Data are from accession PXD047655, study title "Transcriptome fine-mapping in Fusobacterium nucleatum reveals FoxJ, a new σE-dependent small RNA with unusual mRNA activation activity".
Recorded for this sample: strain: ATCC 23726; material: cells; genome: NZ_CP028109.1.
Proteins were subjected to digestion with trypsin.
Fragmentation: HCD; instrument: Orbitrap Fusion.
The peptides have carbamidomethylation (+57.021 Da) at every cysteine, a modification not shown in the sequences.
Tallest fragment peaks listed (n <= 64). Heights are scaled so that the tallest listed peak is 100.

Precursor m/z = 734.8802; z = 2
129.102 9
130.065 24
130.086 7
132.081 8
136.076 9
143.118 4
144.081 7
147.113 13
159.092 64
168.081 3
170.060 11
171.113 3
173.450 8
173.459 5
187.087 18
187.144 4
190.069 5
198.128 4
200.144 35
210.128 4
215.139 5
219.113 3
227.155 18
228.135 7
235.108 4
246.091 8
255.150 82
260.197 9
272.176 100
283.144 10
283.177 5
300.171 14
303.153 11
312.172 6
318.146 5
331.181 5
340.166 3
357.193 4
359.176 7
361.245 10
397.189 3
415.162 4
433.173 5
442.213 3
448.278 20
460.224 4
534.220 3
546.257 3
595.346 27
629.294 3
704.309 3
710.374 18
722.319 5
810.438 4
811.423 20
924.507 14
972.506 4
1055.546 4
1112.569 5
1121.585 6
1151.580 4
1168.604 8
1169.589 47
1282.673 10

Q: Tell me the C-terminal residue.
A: Lysine, symbol K.

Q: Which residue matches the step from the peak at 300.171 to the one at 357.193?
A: Observed difference: 57.022. Matching residue: glycine (G). Residue mass: 57.021.

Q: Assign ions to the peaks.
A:
147.113,y(1)
260.197,y(2)
361.245,y(3)
448.278,y(4)
595.346,y(5)
710.374,y(6)
811.423,y(7)
924.507,y(8)
1055.546,y(9)
1112.569,y(10)
1169.589,y(11)
1282.673,y(12)
300.171,b(2)
357.193,b(3)
129.102,y(1)-H2O
130.086,y(1)-NH3
1151.580,y(11)-H2O
272.176,a(2)
143.118,internal-LG-CO
171.113,internal-LG
187.144,internal-LT-CO
215.139,internal-LT
228.135,internal-LGG
235.108,internal-FS
246.091,internal-GGM
359.176,internal-LGGM
159.092,imm. W

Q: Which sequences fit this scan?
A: WLGGMLTN(+0.98)FSTIK (99%)

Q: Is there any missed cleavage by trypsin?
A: Zero.

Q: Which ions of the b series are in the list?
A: b2 and b3.

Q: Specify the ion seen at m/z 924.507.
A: For m/z 924.507, the assignment is y(8): the last 8 residues (LTNFSTIK), charge 1+.

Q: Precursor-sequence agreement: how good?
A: We calculate m/z 734.8789, so the error is +1.8 ppm.